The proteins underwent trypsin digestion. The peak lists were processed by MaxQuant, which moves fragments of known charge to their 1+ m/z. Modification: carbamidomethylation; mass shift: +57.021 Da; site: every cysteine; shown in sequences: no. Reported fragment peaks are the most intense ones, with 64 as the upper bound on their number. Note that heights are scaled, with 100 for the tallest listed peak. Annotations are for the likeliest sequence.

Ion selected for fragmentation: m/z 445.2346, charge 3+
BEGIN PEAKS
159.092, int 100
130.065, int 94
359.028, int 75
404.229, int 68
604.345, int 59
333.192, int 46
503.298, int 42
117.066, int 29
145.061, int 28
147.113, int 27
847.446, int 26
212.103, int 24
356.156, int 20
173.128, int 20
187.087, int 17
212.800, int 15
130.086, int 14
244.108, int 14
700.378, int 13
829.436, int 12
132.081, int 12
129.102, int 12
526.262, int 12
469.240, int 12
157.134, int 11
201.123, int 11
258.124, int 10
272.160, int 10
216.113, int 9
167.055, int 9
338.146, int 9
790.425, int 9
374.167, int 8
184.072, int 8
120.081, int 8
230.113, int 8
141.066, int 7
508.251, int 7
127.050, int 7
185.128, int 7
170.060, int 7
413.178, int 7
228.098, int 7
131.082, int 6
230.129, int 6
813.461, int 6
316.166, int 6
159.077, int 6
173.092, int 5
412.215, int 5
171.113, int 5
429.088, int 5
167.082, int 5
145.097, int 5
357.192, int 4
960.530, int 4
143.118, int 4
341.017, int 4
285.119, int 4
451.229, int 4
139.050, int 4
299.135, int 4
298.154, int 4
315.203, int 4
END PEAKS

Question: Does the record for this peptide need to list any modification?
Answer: Negative.

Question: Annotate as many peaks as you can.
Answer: 147.113: y(1) | 333.192: y(2) | 404.229: y(3) | 503.298: y(4) | 604.345: y(5) | 790.425: y(6) | 847.446: y(7) | 960.530: y(8) | 145.061: b(2) | 374.167: b(5) | 129.102: y(1)-H2O | 130.086: y(1)-NH3 | 316.166: y(2)-NH3 | 829.436: y(7)-H2O | 127.050: b(2)-H2O | 184.072: b(3)-H2O | 285.119: b(4)-H2O | 356.156: b(5)-H2O | 469.240: b(6)-H2O | 526.262: b(7)-H2O | 117.066: a(2) | 131.082: int GT-CO | 141.066: int GT-H2O | 143.118: int LG-CO | 145.097: int TA-CO | 157.134: int AL-CO | 159.077: int GT | 171.113: int LG | 173.092: int TA | 173.128: int TV-CO | 185.128: int AL | 201.123: int TV | 212.103: int GTA-H2O | 216.113: int GW-CO | 230.113: int GTA | 230.129: int AW-CO | 244.108: int GW | 258.124: int AW | 272.160: int TVA | 357.192: int LGW | 159.092: imm(W)

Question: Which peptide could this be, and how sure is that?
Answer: GSGTALGWTVAWK
Reliability: 0.99
Alternatives: none